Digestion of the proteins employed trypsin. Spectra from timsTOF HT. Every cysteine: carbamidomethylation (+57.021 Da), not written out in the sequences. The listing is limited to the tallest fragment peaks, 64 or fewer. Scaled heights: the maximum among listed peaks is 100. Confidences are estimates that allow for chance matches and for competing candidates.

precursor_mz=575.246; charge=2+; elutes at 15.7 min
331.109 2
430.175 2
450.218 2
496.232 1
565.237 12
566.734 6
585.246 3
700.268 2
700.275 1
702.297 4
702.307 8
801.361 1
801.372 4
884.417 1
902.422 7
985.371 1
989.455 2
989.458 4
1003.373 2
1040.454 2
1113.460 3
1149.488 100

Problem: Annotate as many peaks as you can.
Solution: 450.218 is y4, 702.307 is y6, 801.372 is y7, 902.422 is y8, 989.455 is y9, 585.246 is b5, 700.275 is b6, 1003.373 is b9, 884.417 is y8-H2O, 331.109 is b3-H2O, 430.175 is b4-H2O, 985.371 is b9-H2O, 566.734 is prec-NH3^2, 1149.488 is prec

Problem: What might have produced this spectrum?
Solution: CSTVHDSSEK
Match probability: 99%

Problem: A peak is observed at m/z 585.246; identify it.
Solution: The ion b5 gives the peak at m/z 585.246; it corresponds to the first 5 residues (CSTVH), charge 1+.

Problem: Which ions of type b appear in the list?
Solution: b5, b6 and b9.